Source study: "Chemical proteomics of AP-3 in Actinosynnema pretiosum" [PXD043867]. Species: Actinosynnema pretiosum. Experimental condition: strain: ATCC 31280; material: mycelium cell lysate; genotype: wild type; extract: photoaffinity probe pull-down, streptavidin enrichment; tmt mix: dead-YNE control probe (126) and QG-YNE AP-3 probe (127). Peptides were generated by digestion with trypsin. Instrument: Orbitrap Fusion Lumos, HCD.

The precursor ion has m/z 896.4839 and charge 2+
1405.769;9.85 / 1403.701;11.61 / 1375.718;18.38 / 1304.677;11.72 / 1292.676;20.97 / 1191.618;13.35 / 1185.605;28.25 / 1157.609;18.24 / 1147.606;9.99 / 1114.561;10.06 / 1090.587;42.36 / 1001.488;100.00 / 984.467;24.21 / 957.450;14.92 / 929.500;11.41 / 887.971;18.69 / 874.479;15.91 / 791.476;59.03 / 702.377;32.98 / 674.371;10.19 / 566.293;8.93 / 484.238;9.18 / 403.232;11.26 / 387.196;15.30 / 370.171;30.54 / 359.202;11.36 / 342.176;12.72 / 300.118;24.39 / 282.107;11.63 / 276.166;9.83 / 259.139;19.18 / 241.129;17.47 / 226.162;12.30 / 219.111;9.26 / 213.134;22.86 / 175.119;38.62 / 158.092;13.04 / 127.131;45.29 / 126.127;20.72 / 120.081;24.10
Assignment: RTEITTPSDLAFAITR
Estimated confidence: 99%
Elemental formula: C78H130N22O26; Theoretical neutral mass: 1790.9527 Da; Error: +0.3 ppm; Bonds covered: 10 of 15; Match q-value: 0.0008; Observed mass: 1790.953 Da
Fragment annotation: {"175.119": "y1", "276.166": "y2", "791.476": "y7", "1090.587": "y10", "1191.618": "y11", "1292.676": "y12", "1405.769": "y13", "387.196": "b3", "702.377": "b6", "1001.488": "b9", "1114.561": "b10", "1185.605": "b11", "1403.701": "b13", "158.092": "y1-NH3", "259.139": "y2-NH3", "241.129": "b2-NH3", "370.171": "b3-NH3", "984.467": "b9-NH3", "359.202": "a3", "1157.609": "a11", "1375.718": "a13", "887.971": "p-NH3²⁺", "219.111": "internal AF", "282.107": "internal PSD-H2O", "300.118": "internal PSD", "403.232": "internal LAFA", "484.238": "internal PSDLA", "120.081": "F immonium"}